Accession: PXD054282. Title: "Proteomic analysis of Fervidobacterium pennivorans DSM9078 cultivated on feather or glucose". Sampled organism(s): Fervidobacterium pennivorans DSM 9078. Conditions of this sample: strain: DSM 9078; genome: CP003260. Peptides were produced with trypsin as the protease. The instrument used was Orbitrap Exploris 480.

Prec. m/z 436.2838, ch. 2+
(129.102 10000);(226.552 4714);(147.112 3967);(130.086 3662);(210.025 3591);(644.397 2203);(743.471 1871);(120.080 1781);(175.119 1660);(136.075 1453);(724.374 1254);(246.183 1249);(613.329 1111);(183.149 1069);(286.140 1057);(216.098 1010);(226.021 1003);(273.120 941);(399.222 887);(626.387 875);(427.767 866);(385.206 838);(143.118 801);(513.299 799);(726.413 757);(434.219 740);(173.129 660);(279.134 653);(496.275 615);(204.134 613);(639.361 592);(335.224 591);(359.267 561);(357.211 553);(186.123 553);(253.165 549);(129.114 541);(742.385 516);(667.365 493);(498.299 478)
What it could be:
* KVGDIIVK	99%
Precursor error: -0.9 ppm; Backbone bonds with an ion: 5 of 7; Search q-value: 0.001; Residues the ladder does not order: G3-I5
Peak identities:
ion	m/z
y1-H2O	129.102
y1-NH3	130.086
y1	147.112
y2	246.183
internal GDI	286.140
y3	359.267
internal VGDI	385.206
internal GDII	399.222
precursor-NH3^2	427.767
b5-NH3	496.275
b5	513.299
b6	626.387
y6	644.397
y7	743.471